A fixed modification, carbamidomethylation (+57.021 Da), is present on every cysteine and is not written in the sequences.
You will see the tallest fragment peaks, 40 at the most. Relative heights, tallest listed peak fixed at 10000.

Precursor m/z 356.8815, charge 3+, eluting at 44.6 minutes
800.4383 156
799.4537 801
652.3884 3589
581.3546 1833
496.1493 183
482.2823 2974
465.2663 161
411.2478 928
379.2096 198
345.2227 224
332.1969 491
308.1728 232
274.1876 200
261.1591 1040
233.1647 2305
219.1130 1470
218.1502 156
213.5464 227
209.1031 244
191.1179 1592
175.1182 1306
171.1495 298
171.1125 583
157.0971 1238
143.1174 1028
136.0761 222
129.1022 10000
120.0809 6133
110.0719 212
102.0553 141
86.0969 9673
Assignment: GVIFAVAHVR
Assignment confidence: almost certain, 99%
Not ruled out: n/a
Modifications: none; Calculated monoisotopic mass: 1067.6240 Da; Precursor error: -1.2 ppm
Marked peaks:
  175.1182 y1
  274.1876 y2
  411.2478 y3
  482.2823 y4
  581.3546 y5
  652.3884 y6
  799.4537 y7
  157.0971 b2
  129.1022 a2
  143.1174 internal AV-CO
  171.1125 internal AV
  191.1179 internal FA-CO
  209.1031 internal AH
  219.1130 internal FA
  233.1647 internal IF-CO
  261.1591 internal IF
  308.1728 internal VAH
  332.1969 internal IFA
  379.2096 internal AVAH
  86.0969 immonium L/I
  110.0719 immonium H
  120.0809 immonium F

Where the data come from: Sample organism: Microbacterium sp. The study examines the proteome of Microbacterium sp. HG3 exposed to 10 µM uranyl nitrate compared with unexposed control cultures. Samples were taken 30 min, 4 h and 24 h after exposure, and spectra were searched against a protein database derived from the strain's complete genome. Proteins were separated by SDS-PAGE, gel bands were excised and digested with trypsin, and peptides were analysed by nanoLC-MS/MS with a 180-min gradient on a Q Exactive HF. Sample conditions: strain: HG3. The enzyme used for digestion was trypsin. Data acquired on Q Exactive HF.